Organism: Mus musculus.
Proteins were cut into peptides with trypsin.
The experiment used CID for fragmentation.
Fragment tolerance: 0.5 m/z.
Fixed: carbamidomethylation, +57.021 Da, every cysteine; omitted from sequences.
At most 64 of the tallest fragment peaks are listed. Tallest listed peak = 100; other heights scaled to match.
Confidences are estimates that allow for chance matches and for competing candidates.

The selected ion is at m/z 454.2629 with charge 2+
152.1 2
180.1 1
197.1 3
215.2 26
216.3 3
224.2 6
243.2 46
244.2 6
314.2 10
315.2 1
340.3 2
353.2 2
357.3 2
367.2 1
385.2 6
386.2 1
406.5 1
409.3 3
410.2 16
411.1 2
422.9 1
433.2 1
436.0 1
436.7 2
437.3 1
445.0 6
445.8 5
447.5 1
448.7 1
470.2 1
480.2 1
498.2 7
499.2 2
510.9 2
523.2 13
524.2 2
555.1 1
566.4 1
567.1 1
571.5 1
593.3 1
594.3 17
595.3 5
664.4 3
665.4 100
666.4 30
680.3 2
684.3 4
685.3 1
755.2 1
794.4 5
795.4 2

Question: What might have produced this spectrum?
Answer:
* LEAALGEAK(+6.02) 0.99

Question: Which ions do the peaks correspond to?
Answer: a2 (215.2), y2 (224.2), b2 (243.2), b3 (314.2), b4 (385.2), b4+i (386.2), y4 (410.2), y4+i (411.1), b5 (498.2), b5+i (499.2), y5 (523.2), y5+i (524.2), y6 (594.3), y6+i (595.3), y7 (665.4), y7+i (666.4), b7 (684.3), b7+i (685.3), y8 (794.4), y8+i (795.4)